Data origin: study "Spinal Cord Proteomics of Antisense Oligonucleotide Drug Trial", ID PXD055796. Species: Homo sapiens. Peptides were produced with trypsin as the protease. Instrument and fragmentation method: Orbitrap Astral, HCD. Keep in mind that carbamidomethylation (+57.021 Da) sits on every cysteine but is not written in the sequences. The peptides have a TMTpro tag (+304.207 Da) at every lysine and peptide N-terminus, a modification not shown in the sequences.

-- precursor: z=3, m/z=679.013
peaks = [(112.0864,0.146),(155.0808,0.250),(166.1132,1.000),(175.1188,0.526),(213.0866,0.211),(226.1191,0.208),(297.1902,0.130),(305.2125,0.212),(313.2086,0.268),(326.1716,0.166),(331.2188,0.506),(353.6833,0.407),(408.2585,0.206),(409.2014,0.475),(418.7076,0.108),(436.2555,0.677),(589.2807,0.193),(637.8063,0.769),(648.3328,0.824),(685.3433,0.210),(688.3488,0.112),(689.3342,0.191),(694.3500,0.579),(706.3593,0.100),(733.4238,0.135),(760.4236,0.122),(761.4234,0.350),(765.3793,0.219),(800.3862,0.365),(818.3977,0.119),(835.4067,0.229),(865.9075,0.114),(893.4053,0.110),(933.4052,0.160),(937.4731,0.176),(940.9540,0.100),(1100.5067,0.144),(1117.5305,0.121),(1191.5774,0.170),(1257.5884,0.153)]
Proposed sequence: MPDLPGAVDEPYDRR [99%]
Molecular formula: C82[13C]7H140N22[15N]2O28S; Monoisotopic mass: 2034.0165 Da; Share of listed intensity explained: 85%; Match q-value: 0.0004; From protein: Kynurenine--oxoglutarate transaminase 1 (KYAT1, Q16773); Residues: 351-365; Residues the ladder does not order: P2-D3, G6-D9, P11-D13
Peak labels: 175.1188 is y1, 331.2188 is y2, 166.1132 is y2²⁺, 706.3593 is y5, 353.6833 is y5²⁺, 835.4067 is y6, 589.2807 is y10²⁺, 637.8063 is y11²⁺, 694.3500 is y12²⁺, 800.3862 is y14²⁺, 436.2555 is b1, 648.3328 is b3, 761.4234 is b4, 313.2086 is y2-H2O, 688.3488 is y5-H2O, 689.3342 is y5-NH3, 409.2014 is y6-H2O²⁺, 933.4052 is y7-NH3, 1257.5884 is y11-NH3, 685.3433 is y12-H2O²⁺, 408.2585 is a1, 733.4238 is a4, 155.0808 is int(PG), 213.0866 is int(PD), 226.1191 is int(PGA), 326.1716 is int(PDL), 112.0864 is Imm-R-NH3, 305.2125 is cleaved tag